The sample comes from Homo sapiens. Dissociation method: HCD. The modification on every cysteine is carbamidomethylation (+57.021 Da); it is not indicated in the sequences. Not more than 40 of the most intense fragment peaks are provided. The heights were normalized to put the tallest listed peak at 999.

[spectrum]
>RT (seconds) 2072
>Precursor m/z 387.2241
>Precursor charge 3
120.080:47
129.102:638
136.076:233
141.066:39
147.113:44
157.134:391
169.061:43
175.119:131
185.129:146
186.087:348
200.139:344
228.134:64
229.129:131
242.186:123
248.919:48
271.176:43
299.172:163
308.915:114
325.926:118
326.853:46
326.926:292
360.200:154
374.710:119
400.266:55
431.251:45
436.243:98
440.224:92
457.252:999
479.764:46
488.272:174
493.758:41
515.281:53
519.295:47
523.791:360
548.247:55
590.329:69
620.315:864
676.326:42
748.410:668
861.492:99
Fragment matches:
- y1 +R, 175.119
- y3 +GQ, 360.200
- y4 +P, 457.252
- y4++, 229.129
- y5 +Y, 620.315
- y6 +K, 748.410
- y6++, 374.710
- y7 +I, 861.492
- y7++, 431.251
- y8++ +N, 488.272
- y9++ +A, 523.791
- b2 +LA, 185.129
- b3 +N, 299.172
- y4-NH3, 440.224
- y8-NH3++, 479.764
- y9-NH3++, 515.281
- a2, 157.134
- a3, 271.176
- int AN, 186.087
- int NI-CO, 200.139
- int NI, 228.134
- int IK, 242.186
- int NIKY, 519.295
- immonium Y, 136.076
Top hit: LANIKYPGQR
Confidence: confident
Other candidates: nothing close
Modifications: none
Calculated monoisotopic mass: 1158.6509 Da
Mass error: -0.4 ppm
Explained intensity: 77%
Backbone bonds with an ion: 8 of 9
Organism: Homo sapiens
Observed mass: 1158.650 Da
Stretches of unproven order: G8-Q9